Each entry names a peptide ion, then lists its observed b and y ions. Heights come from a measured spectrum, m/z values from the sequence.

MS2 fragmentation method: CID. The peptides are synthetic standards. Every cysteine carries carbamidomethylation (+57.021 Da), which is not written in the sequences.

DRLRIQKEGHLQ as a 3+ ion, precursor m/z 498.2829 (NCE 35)
[673.8862, 1000] b_11++
[617.3442, 648] b_10++
[455.7827, 324] b_7++
[454.2408, 231] y_4+
[260.1605, 89] y_2+
[147.0764, 65] y_1+
[476.7642, 56] y_8++
[520.3040, 47] b_8++
[541.3205, 40] b_4+
[548.8147, 37] b_9++
[611.3568, 35] y_10++
[385.2194, 26] b_3+
[397.2194, 22] y_3+
[420.2221, 20] y_7++
[583.2834, 20] y_5+
[199.1133, 17] y_3++
[654.4045, 16] b_5+
[272.1353, 16] b_2+
[711.3784, 13] y_6+
[271.1639, 11] b_4++
[327.7059, 10] b_5++
[782.4631, 7] b_6+
[689.4073, 6] y_11++
[356.1928, 5] y_6++
[292.1454, 2] y_5++
[952.5211, 2] y_8+
[910.5581, 2] b_7+
[1096.6222, 2] b_9+
[839.4370, 2] y_7+
[1039.6007, 1] b_8+
[193.1133, 1] b_3++
[1108.6222, 1] y_9+

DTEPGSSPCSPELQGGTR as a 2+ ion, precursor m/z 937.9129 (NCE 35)
[765.3543, 1000] y_15++
[1201.5630, 414] y_11+
[857.4476, 129] y_8+
[1288.5950, 115] y_12+
[674.2628, 97] b_7+
[1018.3782, 60] b_10+
[829.8755, 59] y_16++
[1485.6162, 44] b_14+
[390.2096, 34] y_4+
[944.4796, 32] y_9+
[518.2681, 29] y_5+
[631.3522, 27] y_6+
[1529.7013, 26] y_15+
[1357.5576, 25] b_13+
[587.2308, 24] b_6+
[1375.6271, 16] y_13+
[1244.4736, 14] b_12+
[1104.5103, 10] y_10+
[601.2852, 10] y_11++
[880.3994, 9] y_17++
[1432.6486, 9] y_14+
[644.8011, 8] y_12++
[500.1987, 8] b_5+
[1700.7068, 6] b_17+
[1542.6377, 6] b_15+
[760.3948, 5] y_7+
[333.1881, 3] y_3+
[346.1245, 3] b_3+
[688.3171, 3] y_13++
[771.3156, 2] b_8+
[443.1772, 1] b_4+
[1115.4310, 1] b_11+
[276.1666, 1] y_2+
[1599.6592, 1] b_16+
[931.3462, 1] b_9+
[1658.7439, 1] y_16+

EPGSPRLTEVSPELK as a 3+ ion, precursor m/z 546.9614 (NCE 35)
[634.8641, 1000] y_11++
[573.3243, 182] y_5+
[672.3926, 118] y_6+
[486.2922, 100] y_4+
[706.8908, 95] y_13++
[801.4352, 65] y_7+
[625.8224, 47] b_12++
[690.3437, 37] b_13++
[336.7000, 36] y_6++
[401.2213, 35] y_7++
[468.2089, 26] b_5+
[287.1658, 24] y_5++
[451.7451, 22] y_8++
[260.1969, 20] y_2+
[755.4172, 20] y_14++
[902.4829, 17] y_8+
[678.3801, 14] y_12++
[508.2871, 14] y_9++
[243.6497, 11] y_4++
[737.3940, 10] b_7+
[227.1026, 10] b_2+
[371.1561, 9] b_4+
[586.3377, 9] y_10++
[484.2458, 7] b_9++
[369.2007, 6] b_7++
[389.2395, 5] y_3+
[284.1241, 4] b_3+
[624.3100, 3] b_6+
[1015.5670, 2] y_9+
[195.1234, 1] y_3++
[1066.5527, 1] b_10+
[1268.7208, 1] y_11+
[967.4843, 1] b_9+

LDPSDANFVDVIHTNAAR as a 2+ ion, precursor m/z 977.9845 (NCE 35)
[863.9290, 1000] y_16++
[669.3427, 144] y_6+
[855.4101, 137] b_16++
[959.4469, 135] b_9+
[996.5221, 129] y_9+
[1095.5906, 105] y_10+
[782.4268, 92] y_7+
[881.4952, 89] y_8+
[714.3731, 71] y_13++
[1242.6589, 56] y_11+
[1356.7019, 51] y_12+
[1286.6263, 41] b_12+
[532.2838, 40] y_5+
[921.4424, 39] y_17++
[1423.6852, 33] b_13+
[860.3785, 32] b_8+
[1173.5422, 32] b_11+
[1074.4739, 29] b_10+
[1427.7390, 29] y_13+
[1524.7329, 17] b_14+
[713.3101, 17] b_7+
[771.8866, 16] y_14++
[431.2361, 14] y_4+
[599.2672, 11] b_6+
[1780.8501, 11] b_17+
[815.4026, 9] y_15++
[678.8546, 8] y_12++
[1709.8130, 7] b_16+
[1638.7759, 7] b_15+
[1542.7660, 7] y_14+
[762.8701, 6] b_14++
[528.2300, 4] b_5+
[1629.7980, 4] y_15+
[1726.8507, 4] y_16+
[317.1932, 3] y_3+
[621.8331, 3] y_11++
[498.7647, 2] y_9++
[712.3463, 2] b_13++
[548.2989, 1] y_10++
[413.2031, 1] b_4+
[326.1711, 1] b_3+

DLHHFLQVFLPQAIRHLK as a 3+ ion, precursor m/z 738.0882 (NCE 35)
[924.0438, 1000] y_15++
[962.5894, 507] y_8+
[481.7983, 303] y_8++
[855.5143, 295] y_14++
[781.9801, 236] y_13++
[569.2957, 197] b_9++
[495.7614, 168] b_8++
[446.2272, 127] b_7++
[1250.6681, 119] b_10+
[977.0339, 118] b_16++
[1033.5759, 116] b_17++
[366.1772, 106] b_3+
[725.4380, 101] y_12++
[650.3045, 97] b_5+
[1137.5840, 88] b_9+
[990.5156, 87] b_8+
[625.8376, 83] b_10++
[908.5045, 79] b_15++
[538.3404, 64] y_9++
[503.2361, 62] b_4+
[992.5732, 62] y_16++
[891.4471, 58] b_7+
[865.5366, 54] y_7+
[1075.6735, 53] y_9+
[666.4410, 51] y_5+
[763.3886, 49] b_6+
[611.8746, 47] y_10++
[553.3569, 41] y_4+
[1222.7419, 36] y_10+
[661.4088, 29] y_11++
[773.9119, 27] b_13++
[674.3641, 25] b_11++
[397.2558, 21] y_3+
[830.4539, 16] b_14++
[260.1969, 12] y_2+
[369.2427, 7] y_6++
[433.2720, 7] y_7++
[382.1979, 6] b_6++
[229.1183, 5] b_2+
[1347.7208, 4] b_11+
[1449.8689, 3] y_12+
[1321.8103, 3] y_11+
[277.1821, 3] y_4++
[1475.7794, 3] b_12+
[1562.9530, 2] y_13+
[252.1217, 2] b_4++
[1659.9005, 1] b_14+
[1546.8165, 1] b_13+
[1710.0214, 1] y_14+

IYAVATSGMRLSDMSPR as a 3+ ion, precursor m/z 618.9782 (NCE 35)
[789.8900, 1000] y_15++
[704.8372, 379] y_13++
[754.3714, 227] y_14++
[669.3187, 182] y_12++
[277.1547, 109] b_2+
[575.2788, 106] y_10++
[706.3770, 106] b_7+
[871.4216, 101] y_16++
[348.1918, 75] b_3+
[490.2442, 70] y_4+
[447.2602, 48] b_4+
[518.2973, 46] b_5+
[692.3032, 46] y_6+
[525.7737, 44] b_10++
[605.2712, 40] y_5+
[805.3873, 34] y_7+
[683.3452, 33] b_13++
[582.3157, 32] b_11++
[546.7681, 25] y_9++
[481.2478, 20] y_8++
[359.2037, 18] y_3+
[792.3815, 17] b_15++
[748.8654, 15] b_14++
[840.9078, 13] b_16++
[403.1973, 12] y_7++
[763.3985, 12] b_8+
[303.1392, 11] y_5++
[272.1717, 7] y_2+
[1092.5288, 6] y_9+
[625.8317, 4] b_12++
[894.4390, 3] b_9+
[961.4884, 3] y_8+
[1050.5400, 3] b_10+
[1149.5503, 3] y_10+
[1163.6241, 2] b_11+
[175.1190, 1] y_1+
[1250.6561, 1] b_12+
[1365.6831, 1] b_13+
[1496.7236, 1] b_14+

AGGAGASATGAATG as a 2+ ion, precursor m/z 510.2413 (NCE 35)
[843.3955, 1000] b_12+
[635.2995, 918] y_8+
[385.1830, 909] b_6+
[477.2303, 853] y_6+
[772.3584, 550] b_11+
[644.2998, 523] b_9+
[472.2150, 375] b_7+
[543.2521, 322] b_8+
[376.1827, 320] y_5+
[177.0870, 317] y_2+
[548.2675, 299] y_7+
[248.1241, 162] y_3+
[701.3213, 118] b_10+
[314.1459, 90] b_5+
[763.3581, 77] y_10+
[257.1244, 77] b_4+
[186.0873, 38] b_3+
[319.1612, 31] y_4+
[706.3366, 28] y_9+
[834.3952, 23] y_11+
[891.4166, 17] y_12+
[944.4432, 8] b_13+

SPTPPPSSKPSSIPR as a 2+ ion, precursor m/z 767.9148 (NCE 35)
[625.3486, 1000] y_12++
[576.8222, 197] y_11++
[577.2980, 197] b_6+
[675.8724, 167] y_13++
[1152.6372, 80] y_11+
[1055.5844, 73] y_10+
[656.3726, 63] y_6+
[528.2958, 62] y_10++
[1249.6899, 52] y_12+
[1350.7375, 16] y_13+
[871.4996, 13] y_8+
[784.4676, 13] y_7+
[724.3988, 13] y_14++
[1263.6580, 12] b_13+
[751.3621, 11] b_8+
[879.4570, 11] b_9+
[958.5316, 7] y_9+
[272.1717, 7] y_2+
[559.3198, 4] y_5+
[480.2453, 4] b_5+
[680.8590, 4] b_14++
[664.3301, 4] b_7+
[383.1925, 4] b_4+
[286.1397, 3] b_3+
[385.2558, 3] y_3+
[472.2878, 2] y_4+
[1150.5739, 2] b_12+
[436.2534, 2] y_8++
[976.5098, 2] b_10+
[479.7694, 2] y_9++
[1360.7107, 1] b_14+
[440.2322, 1] b_9++
[532.2745, 1] b_11++
[632.3326, 1] b_13++
[1063.5419, 1] b_11+

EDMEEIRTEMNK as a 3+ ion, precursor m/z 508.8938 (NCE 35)
[389.6974, 1000] y_6++
[575.2820, 888] y_9++
[446.2395, 709] y_7++
[392.1962, 226] y_3+
[640.8023, 213] y_10++
[622.2865, 186] y_5+
[245.0768, 146] b_2+
[502.7213, 145] b_8++
[261.1230, 115] y_4++
[261.1557, 115] y_2+
[510.7608, 76] y_8++
[311.6469, 33] y_5++
[521.2388, 29] y_4+
[698.3158, 17] y_11++
[634.2025, 17] b_5+
[452.1975, 14] b_7++
[147.1128, 9] y_1+
[376.1173, 9] b_3+
[778.3876, 8] y_6+
[747.2866, 5] b_6+
[903.3876, 4] b_7+
[891.4717, 2] y_7+
[1020.5143, 1] y_8+
[1133.4779, 1] b_9+